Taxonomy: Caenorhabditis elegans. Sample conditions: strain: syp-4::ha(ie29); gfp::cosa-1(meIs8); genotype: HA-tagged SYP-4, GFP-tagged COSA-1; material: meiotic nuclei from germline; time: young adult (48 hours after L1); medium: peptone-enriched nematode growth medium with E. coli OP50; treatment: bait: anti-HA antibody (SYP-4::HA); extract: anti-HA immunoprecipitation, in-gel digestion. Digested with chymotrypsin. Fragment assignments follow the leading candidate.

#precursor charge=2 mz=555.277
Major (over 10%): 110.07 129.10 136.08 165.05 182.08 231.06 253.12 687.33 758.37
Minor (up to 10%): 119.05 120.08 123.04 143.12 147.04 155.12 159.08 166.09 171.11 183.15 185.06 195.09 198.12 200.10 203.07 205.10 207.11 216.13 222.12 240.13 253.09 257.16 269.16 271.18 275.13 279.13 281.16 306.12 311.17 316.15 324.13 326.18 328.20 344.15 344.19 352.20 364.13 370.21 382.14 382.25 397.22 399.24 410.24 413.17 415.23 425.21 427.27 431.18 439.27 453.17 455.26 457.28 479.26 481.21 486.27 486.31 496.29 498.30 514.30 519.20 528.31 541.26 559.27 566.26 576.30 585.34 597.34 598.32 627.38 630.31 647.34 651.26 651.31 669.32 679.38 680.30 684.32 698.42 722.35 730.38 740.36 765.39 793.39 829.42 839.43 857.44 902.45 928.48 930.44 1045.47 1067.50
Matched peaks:
136.08	imm Y
143.12	internal-AV-CO
171.11	internal-AV
182.08	y1
198.12	internal-SK-H2O
200.10	internal-QA
203.07	a2
216.13	internal-SK
231.06	b2
253.12	y2
257.16	internal-KQ
316.15	a3
326.18	internal-SKQ-H2O
328.20	internal-KQA
344.15	b3
344.19	internal-SKQ
370.21	internal-QAVA
413.17	b4-H2O
415.23	internal-SKQA
427.27	internal-KQAV
431.18	b4
457.28	internal-LSKQ
541.26	b5-H2O
559.27	b5
669.32	b6-H2O
679.38	y6
687.33	b6
730.38	a7
740.36	b7-H2O
758.37	b7
839.43	b8-H2O
857.44	b8
928.48	b9
First choice: DDLSKQAVAY [confident]
PTMs: none; Chemical formula: C48H76N12O18; Matched intensity: 60%; Source protein: ATP synthase subunit alpha, mitochondrial (atp-1, Q9XXK1); Neutral mass: 1108.539 Da; Residues the ladder does not order: none